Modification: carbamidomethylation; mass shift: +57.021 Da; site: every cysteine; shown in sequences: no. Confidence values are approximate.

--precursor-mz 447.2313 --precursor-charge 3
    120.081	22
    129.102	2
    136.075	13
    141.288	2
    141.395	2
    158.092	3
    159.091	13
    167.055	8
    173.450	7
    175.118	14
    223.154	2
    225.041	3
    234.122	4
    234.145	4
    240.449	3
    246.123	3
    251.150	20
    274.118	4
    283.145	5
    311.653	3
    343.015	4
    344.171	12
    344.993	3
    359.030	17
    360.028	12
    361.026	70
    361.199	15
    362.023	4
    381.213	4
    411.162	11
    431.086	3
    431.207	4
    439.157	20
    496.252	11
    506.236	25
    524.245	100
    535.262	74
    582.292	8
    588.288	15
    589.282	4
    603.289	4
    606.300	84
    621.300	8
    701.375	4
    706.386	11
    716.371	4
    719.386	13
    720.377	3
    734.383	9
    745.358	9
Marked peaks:
ion	m/z
b5	524.245
y5	606.300
y4	535.262
b5-H2O	506.236
b2	251.150
y5-H2O	588.288
y2	361.199
y1	175.118
imm W	159.091
y6	719.386
y2-NH3	344.171
a5	496.252
a7	706.386
int. HTDG	411.162
b7	734.383
b6	621.300
int. SW	274.118
y6-H2O	701.375
b7-H2O	716.371
b6-H2O	603.289
y3-NH3	431.207
y1-NH3	158.092
int. SW-CO	246.123
a2	223.154
Proposed sequence: LHTDGPLASSWR
Probability correct: 98%
Runners-up: none found
Modifications: none
Calculated monoisotopic mass: 1338.6680 Da
Share of listed intensity explained: 66%
Organism: Homo sapiens
Observed mass: 1338.672 Da
Peptide ends: one end was not made by the enzyme
Stretches of unproven order: L1-H2, T3-G5

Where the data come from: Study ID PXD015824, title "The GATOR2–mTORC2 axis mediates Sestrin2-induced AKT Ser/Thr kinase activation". Sample from Homo sapiens. Peptides were generated by digestion with trypsin. Spectra were acquired by HCD fragmentation; the instrument was Orbitrap Fusion.